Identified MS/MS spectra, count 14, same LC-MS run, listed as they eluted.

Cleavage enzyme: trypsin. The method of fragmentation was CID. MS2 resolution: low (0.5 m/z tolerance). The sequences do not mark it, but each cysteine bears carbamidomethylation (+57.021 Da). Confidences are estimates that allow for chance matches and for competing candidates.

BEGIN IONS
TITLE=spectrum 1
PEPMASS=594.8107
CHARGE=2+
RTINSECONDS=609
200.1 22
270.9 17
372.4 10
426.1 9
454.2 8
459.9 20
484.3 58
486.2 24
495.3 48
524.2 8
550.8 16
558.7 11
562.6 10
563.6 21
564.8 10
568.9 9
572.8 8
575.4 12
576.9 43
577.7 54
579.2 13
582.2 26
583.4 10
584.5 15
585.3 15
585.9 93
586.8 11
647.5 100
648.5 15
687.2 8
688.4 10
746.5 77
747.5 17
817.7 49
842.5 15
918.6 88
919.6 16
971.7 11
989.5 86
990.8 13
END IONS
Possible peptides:
#1 AQATAVYHTAR: very high, 99%
Mods: none
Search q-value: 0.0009
Peak assignments: 200.1 = b2; 270.9 = b3; 372.4 = b4; 459.9 = y8++; 484.3 = y4; 495.3 = y9++; 524.2 = b6-H2O; 585.9 = p-H2O++; 647.5 = y5; 648.5 = y5 iso1; 688.4 = b7-NH3; 746.5 = y6; 747.5 = y6 iso1; 817.7 = y7; 842.5 = b8; 918.6 = y8; 919.6 = y8 iso1; 989.5 = y9

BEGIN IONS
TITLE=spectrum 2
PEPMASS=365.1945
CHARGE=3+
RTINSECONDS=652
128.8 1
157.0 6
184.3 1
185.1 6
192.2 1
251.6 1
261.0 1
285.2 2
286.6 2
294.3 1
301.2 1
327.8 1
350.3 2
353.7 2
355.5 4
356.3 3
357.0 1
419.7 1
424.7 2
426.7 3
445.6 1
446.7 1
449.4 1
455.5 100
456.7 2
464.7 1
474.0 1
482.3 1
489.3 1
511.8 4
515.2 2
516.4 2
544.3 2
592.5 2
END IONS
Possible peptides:
#1 ALAEHPDVNK: very high, 99%
Mods: none
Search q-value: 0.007
Peak assignments: 157.0 = a2; 185.1 = b2; 286.6 = y5++; 355.5 = y6++; 455.5 = y8++; 511.8 = y9++

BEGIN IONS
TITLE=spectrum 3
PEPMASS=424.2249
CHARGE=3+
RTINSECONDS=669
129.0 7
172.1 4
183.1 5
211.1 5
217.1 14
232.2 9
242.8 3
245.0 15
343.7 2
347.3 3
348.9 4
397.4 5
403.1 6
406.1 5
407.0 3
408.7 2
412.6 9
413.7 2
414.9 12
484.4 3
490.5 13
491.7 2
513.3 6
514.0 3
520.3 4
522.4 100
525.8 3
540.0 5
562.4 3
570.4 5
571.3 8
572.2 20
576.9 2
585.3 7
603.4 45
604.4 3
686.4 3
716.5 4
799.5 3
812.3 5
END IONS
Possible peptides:
#1 KVPM[Oxidation]ITTHDGR: very high, 99%
Mods: oxidation on M4
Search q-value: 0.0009
Peak assignments: 232.2 = y2; 347.3 = y3; 484.4 = y4; 520.3 = b9++; 522.4 = y9++; 572.2 = y10++; 799.5 = y7

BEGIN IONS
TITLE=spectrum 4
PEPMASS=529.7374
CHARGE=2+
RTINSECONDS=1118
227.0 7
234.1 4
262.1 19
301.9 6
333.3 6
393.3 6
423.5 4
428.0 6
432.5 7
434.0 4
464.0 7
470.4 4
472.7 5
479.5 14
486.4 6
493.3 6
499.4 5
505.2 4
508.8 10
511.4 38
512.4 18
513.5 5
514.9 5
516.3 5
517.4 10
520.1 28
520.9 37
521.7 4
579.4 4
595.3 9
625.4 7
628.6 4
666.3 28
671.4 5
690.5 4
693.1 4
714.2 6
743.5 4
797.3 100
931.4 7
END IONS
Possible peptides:
#1 TCMAYVGEK: very high, 99%
Mods: only the fixed ones
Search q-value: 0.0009
Peak assignments: 234.1 = a2; 262.1 = b2; 333.3 = y3; 393.3 = b3; 479.5 = y8++; 520.9 = p-H2O++; 595.3 = y5; 666.3 = y6; 797.3 = y7

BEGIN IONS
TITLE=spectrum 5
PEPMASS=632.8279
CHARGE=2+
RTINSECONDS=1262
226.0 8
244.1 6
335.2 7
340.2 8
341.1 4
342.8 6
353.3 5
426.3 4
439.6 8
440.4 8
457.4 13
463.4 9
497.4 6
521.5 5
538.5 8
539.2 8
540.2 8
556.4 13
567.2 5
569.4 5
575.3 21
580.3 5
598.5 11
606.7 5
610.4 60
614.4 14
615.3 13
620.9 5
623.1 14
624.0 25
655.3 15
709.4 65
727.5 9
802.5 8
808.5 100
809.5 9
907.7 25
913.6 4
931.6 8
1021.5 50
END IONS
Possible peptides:
#1 DKNVVVFQCR: very high, 99%
Mods: only the fixed ones
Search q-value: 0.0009
Peak assignments: 226.0 = b2-H2O; 244.1 = b2; 335.2 = y2; 340.2 = b3-H2O; 440.4 = b4-NH3; 457.4 = b4; 463.4 = y3; 538.5 = b5-H2O; 539.2 = b5-NH3; 556.4 = b5; 575.3 = y9++; 610.4 = y4; 624.0 = p-H2O++; 655.3 = b6; 709.4 = y5; 802.5 = b7; 808.5 = y6; 809.5 = y6 iso1; 907.7 = y7; 913.6 = b8-NH3; 1021.5 = y8

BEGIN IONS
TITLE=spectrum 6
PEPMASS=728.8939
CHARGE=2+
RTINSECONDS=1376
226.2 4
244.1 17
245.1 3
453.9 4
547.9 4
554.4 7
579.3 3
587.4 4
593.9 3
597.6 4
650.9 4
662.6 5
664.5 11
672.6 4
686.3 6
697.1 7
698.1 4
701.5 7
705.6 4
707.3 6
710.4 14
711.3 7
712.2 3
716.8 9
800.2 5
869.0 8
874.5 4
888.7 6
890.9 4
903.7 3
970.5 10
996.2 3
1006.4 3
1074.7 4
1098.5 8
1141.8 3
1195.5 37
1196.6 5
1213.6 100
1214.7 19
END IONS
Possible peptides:
#1 AIVDAVTHYKDPK: high, 90%
Mods: none
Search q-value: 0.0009
Peak assignments: 226.2 = y2-H2O; 244.1 = y2; 587.4 = y10++; 970.5 = b9; 1098.5 = b10; 1195.5 = b11-H2O; 1213.6 = b11; 1214.7 = b11 iso1

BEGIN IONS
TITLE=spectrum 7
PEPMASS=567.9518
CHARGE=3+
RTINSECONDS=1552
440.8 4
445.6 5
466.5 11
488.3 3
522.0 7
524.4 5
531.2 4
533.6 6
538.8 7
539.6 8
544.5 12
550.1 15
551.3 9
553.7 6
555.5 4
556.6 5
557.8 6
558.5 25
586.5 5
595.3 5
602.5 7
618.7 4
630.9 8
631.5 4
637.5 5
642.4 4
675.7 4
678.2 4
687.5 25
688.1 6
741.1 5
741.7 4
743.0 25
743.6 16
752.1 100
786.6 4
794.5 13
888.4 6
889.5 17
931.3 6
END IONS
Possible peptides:
#1 AKELAEEHGWFQTR: very high, 99%
Mods: none
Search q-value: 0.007
Peak assignments: 466.5 = y7++; 544.5 = y13+++; 595.3 = y9++; 630.9 = y10++; 642.4 = b6; 687.5 = y11++; 743.0 = y12-H2O++; 752.1 = y12++; 794.5 = y6

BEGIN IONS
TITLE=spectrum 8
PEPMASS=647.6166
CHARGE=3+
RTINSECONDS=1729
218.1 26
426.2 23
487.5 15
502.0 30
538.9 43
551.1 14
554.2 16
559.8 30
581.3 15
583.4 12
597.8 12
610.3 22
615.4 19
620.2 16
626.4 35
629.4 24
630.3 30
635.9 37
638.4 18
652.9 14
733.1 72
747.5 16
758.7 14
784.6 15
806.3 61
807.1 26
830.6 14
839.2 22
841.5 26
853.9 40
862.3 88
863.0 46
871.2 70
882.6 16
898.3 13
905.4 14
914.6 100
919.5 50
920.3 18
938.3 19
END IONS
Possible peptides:
#1 LSEM[Oxidation]CWDTCVGRPDAK: very high, 99%
Mods: oxidation on M4
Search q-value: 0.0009
Peak assignments: 218.1 = y2; 559.8 = y10++; 581.3 = y14+++; 610.3 = y15+++; 652.9 = y11++; 733.1 = y12++; 747.5 = b12-H2O++; 806.3 = y13++; 862.3 = b14++; 871.2 = y14++; 898.3 = b15++; 905.4 = y15-H2O++; 914.6 = y15++; 938.3 = b7

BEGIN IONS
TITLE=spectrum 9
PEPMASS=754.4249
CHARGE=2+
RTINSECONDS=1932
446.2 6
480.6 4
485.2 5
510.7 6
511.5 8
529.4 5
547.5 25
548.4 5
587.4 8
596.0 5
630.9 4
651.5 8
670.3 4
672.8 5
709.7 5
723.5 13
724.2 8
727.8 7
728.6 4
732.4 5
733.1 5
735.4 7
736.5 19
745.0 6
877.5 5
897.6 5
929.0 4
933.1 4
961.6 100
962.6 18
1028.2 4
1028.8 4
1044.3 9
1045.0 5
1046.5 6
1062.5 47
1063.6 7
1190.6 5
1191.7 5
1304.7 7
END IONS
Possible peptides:
#1 TSEKTPLTGLYLGK: high, 90%
Mods: none
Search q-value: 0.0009
Peak assignments: 446.2 = b4; 529.4 = b5-H2O; 547.5 = b5; 548.4 = b5 iso1; 596.0 = y11++; 897.6 = b9-H2O; 961.6 = y9; 962.6 = y9 iso1; 1062.5 = y10; 1063.6 = y10 iso1; 1190.6 = y11; 1191.7 = b11; 1304.7 = b12

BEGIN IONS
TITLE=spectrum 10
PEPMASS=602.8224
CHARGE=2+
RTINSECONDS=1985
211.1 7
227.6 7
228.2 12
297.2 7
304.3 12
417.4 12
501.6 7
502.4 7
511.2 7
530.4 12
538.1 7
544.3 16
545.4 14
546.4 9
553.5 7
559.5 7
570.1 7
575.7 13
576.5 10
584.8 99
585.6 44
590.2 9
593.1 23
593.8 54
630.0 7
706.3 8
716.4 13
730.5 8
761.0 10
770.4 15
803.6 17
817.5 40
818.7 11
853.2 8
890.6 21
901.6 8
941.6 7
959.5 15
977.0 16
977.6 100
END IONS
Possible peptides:
#1 VQSSSWLIER: very high, 99%
Mods: none
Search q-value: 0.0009
Peak assignments: 211.1 = b2-NH3; 228.2 = b2; 297.2 = b3-H2O; 304.3 = y2; 417.4 = y3; 530.4 = y4; 553.5 = y9++; 593.8 = p-H2O++; 803.6 = y6; 890.6 = y7; 901.6 = b8; 977.6 = y8

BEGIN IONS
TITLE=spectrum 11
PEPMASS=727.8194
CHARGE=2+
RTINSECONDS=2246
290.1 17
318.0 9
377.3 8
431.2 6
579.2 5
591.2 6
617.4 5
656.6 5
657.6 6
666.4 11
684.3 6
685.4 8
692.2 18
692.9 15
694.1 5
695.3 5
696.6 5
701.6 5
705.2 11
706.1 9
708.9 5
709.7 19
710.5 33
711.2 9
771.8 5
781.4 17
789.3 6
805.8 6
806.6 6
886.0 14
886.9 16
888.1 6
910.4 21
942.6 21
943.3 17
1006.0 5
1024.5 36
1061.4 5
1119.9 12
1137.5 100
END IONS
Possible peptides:
#1 WMLNEDSMATEK: very high, 99%
Mods: none
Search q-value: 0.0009
Peak assignments: 290.1 = a2; 318.0 = b2; 377.3 = y3; 579.2 = y5; 666.4 = y6; 781.4 = y7; 789.3 = b6; 910.4 = y8; 1024.5 = y9; 1061.4 = b9-NH3; 1137.5 = y10

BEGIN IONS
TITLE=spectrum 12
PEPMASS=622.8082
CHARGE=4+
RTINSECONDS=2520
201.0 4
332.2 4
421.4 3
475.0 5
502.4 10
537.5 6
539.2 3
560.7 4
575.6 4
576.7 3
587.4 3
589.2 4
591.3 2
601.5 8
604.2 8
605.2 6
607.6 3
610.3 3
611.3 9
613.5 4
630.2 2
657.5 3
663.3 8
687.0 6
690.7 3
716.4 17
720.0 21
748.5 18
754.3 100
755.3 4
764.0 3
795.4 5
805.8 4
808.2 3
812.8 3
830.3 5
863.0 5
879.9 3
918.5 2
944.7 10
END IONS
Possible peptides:
#1 DLNSGDDESKKLYCVYVAVGQK: high, 90%
Mods: only the fixed ones
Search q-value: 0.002
Peak assignments: 332.2 = y3; 502.4 = y5; 601.5 = y6; 716.4 = y19+++; 720.0 = b19+++; 748.5 = y20-H2O+++ or y20-NH3+++; 754.3 = y20+++; 863.0 = b15++; 944.7 = b16++

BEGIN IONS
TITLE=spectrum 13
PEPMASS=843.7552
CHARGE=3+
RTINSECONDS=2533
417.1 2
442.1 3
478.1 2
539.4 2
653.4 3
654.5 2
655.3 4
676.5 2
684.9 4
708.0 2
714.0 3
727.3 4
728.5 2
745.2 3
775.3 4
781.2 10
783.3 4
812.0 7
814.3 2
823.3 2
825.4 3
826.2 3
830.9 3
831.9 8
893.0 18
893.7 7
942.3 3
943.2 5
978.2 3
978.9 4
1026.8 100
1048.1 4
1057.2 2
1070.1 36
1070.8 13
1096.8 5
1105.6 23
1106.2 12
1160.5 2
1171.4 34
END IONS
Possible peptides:
#1 STMASPAVGYGGVHALEQQDIIER: high, 90%
Mods: none
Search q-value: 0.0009
Peak assignments: 417.1 = y3; 478.1 = b5; 676.5 = y11++; 727.3 = b8-H2O; 781.2 = y22+++; 893.0 = y16++; 978.2 = y18++; 1026.8 = y19++; 1070.1 = y20++; 1105.6 = y21++; 1171.4 = y22++

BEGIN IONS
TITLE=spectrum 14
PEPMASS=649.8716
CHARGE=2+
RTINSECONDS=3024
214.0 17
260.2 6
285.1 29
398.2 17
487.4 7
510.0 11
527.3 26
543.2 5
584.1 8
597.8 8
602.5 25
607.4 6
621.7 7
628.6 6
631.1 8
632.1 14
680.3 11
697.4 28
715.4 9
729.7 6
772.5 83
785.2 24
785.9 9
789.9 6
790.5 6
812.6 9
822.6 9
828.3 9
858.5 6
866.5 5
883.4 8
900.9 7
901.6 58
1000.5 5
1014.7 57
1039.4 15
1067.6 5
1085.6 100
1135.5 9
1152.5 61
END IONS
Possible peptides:
#1 NVALEGLDNILK: very high, 99%
Mods: none
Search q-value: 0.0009
Peak assignments: 214.0 = b2; 260.2 = y2; 285.1 = b3; 398.2 = b4; 487.4 = y4; 527.3 = b5; 543.2 = y10++; 602.5 = y5; 680.3 = b7-NH3; 697.4 = b7; 715.4 = y6; 772.5 = y7; 812.6 = b8; 883.4 = y8-H2O; 901.6 = y8; 1014.7 = y9; 1039.4 = b10; 1067.6 = y10-H2O; 1085.6 = y10; 1135.5 = b11-NH3; 1152.5 = b11